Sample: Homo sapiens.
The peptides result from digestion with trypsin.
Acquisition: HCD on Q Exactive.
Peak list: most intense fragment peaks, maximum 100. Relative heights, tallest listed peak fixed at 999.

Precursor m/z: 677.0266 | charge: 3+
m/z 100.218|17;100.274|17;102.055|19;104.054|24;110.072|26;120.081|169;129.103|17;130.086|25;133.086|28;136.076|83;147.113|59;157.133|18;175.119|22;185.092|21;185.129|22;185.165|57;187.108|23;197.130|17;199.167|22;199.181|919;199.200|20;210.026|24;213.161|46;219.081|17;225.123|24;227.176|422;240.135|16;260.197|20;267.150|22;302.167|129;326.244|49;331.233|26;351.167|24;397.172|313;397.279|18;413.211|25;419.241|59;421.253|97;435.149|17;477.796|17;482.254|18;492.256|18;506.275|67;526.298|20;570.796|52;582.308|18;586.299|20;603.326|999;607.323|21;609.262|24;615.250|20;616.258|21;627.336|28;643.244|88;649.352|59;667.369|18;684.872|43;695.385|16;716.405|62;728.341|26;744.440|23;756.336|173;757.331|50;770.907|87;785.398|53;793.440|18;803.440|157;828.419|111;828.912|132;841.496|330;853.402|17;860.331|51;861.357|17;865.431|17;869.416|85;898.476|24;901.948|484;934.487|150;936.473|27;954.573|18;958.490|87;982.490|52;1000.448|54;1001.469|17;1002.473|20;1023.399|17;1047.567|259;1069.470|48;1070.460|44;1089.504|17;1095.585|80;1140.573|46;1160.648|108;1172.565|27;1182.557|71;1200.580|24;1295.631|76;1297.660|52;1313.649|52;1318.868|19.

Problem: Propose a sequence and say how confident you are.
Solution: LLFDGDAHLLMSIPSPFR (confidence 0.99)

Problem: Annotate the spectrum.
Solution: immonium M 104.054 | immonium H 110.072 | immonium F 120.081 | y1 175.119 | int PS 185.092 | a2 199.181 | int MS 219.081 | b2 227.176 | y5²⁺ 302.167 | y3 419.241 | int FDGD 435.149 | y4 506.275 | y5-NH3 586.299 | y5 603.326 | y11²⁺ 649.352 | y12²⁺ 684.872 | y6 716.405 | y14²⁺ 770.907 | y7 803.440 | y15²⁺ 828.419 | b8 869.416 | y16²⁺ 901.948 | y8 934.487 | y17²⁺ 958.490 | b9 982.490 | y9 1047.567 | b10 1095.585 | y10 1160.648 | b12-H2O 1295.631 | b12 1313.649

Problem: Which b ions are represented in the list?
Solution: b2, b8, b9, b10 and b12.

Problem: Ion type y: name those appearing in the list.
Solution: y1, y3, y4, y5, y6, y7, y8, y9, y10, y11, y12, y14, y15, y16 and y17.

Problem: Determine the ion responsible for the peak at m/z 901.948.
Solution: Ion: y16²⁺. m/z: 901.948. Corresponds to the last 16 residues (FDGDAHLLMSIPSPFR), charge 2+.

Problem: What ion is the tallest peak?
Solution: The peak at m/z 603.326 comes from y5, that is, the last 5 residues (PSPFR), charge 1+.